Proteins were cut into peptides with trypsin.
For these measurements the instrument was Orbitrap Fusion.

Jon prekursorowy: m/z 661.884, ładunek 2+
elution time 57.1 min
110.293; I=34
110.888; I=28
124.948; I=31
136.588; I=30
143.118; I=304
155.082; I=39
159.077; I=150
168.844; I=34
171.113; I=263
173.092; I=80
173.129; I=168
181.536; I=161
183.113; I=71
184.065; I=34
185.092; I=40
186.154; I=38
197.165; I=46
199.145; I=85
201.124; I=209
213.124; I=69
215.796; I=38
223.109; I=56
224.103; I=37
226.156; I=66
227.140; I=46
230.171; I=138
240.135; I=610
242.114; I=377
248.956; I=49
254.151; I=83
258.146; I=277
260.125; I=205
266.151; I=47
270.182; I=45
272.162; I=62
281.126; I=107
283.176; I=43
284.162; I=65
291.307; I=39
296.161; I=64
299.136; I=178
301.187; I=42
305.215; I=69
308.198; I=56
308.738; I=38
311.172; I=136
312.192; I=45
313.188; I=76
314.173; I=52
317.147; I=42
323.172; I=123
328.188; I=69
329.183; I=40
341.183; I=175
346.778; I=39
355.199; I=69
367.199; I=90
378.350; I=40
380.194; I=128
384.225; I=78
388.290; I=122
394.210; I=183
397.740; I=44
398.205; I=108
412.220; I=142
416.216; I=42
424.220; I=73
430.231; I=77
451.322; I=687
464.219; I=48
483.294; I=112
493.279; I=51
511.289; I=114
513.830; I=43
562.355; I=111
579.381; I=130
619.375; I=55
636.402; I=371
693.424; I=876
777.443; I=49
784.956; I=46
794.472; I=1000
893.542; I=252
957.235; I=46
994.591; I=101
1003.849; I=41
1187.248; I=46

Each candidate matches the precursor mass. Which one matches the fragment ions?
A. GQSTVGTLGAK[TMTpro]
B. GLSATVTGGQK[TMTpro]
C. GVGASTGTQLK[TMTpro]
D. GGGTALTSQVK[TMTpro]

B, peptide GLSATVTGGQK[TMTpro]. Compare the matched b and y ions: 2 for A, 12 for B, 1 for C and 1 for D.

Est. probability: 0.99
Annotation:
mz,ion
143.12,a2
155.08,int AT-H2O
159.08,int SA
171.11,b2
173.09,int AT
173.13,int LS-CO
183.11,int LS-H2O
201.12,int LS
240.14,b3-H2O
242.11,int SAT-H2O
254.15,int LSA-H2O
258.15,b3
260.13,int SAT
272.16,int LSA
301.19,a4
305.22,cleaved tag
311.17,b4-H2O
329.18,b4
397.74,y5^2+
412.22,b5-H2O
430.23,b5
451.32,y1
511.29,b6-H2O
562.36,y2-NH3
579.38,y2
619.38,y3-NH3
636.40,y3
693.42,y4
777.44,y5-NH3
794.47,y5
893.54,y6
994.59,y7